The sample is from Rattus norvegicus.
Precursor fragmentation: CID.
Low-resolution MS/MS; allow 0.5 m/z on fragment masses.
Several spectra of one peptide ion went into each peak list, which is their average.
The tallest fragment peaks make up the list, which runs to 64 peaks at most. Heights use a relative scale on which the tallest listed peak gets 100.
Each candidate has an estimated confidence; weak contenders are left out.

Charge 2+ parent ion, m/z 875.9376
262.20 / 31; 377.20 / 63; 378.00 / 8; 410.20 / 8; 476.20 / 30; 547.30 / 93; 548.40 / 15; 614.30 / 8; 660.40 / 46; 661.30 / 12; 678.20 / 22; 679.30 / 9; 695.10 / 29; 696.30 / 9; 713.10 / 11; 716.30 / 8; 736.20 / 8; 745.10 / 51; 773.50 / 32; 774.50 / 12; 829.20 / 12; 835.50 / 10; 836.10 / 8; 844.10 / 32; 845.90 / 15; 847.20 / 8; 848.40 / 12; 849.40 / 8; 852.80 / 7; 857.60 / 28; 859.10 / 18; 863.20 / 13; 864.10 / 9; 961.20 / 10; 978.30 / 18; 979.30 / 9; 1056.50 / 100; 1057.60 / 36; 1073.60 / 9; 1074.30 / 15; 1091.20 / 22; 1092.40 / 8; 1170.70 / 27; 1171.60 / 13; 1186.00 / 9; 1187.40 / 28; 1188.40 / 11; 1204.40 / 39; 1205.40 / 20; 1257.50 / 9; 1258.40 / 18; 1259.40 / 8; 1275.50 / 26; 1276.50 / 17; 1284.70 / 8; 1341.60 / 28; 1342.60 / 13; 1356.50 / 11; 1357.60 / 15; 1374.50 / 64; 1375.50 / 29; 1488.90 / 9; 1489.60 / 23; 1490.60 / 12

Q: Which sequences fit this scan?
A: YVM[+15.9949]GNNPEGLLVVDSK
Probability: 0.99

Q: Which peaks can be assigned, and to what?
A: 1056.50 -> y(10), 547.30 -> y(5), 745.10 -> y(14)++, 660.40 -> y(6), 1204.40 -> b(11), 1057.60 -> y(10) isotope, 773.50 -> y(7), 695.10 -> b(6), 1187.40 -> b(11)-NH3, 1341.60 -> y(13), 1170.70 -> y(11), 678.20 -> b(6)-NH3, 1091.20 -> b(10), 1205.40 -> b(11) isotope, 978.30 -> b(9), 1074.30 -> b(10)-NH3, 548.40 -> y(5) isotope, 1171.60 -> y(11) isotope, 1342.60 -> y(13) isotope, 661.30 -> y(6) isotope, 774.50 -> y(7) isotope, 1188.40 -> b(11)-NH3 isotope, 961.20 -> b(9)-NH3, 679.30 -> b(6)-NH3 isotope, 979.30 -> b(9) isotope, 1284.70 -> y(12), 410.20 -> b(3)

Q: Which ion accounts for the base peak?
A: What appears at m/z 1056.50 is y(10), namely the last 10 residues (PEGLLVVDSK), charge 1+.

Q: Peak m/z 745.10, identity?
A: The peak at m/z 745.10 comes from y(14)++, that is, the last 14 residues (MGNNPEGLLVVDSK), charge 2+.

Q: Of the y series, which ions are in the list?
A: y5, y6, y7, y10, y11, y12, y13 and y14.

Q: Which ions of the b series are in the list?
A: b3, b6, b9, b10 and b11.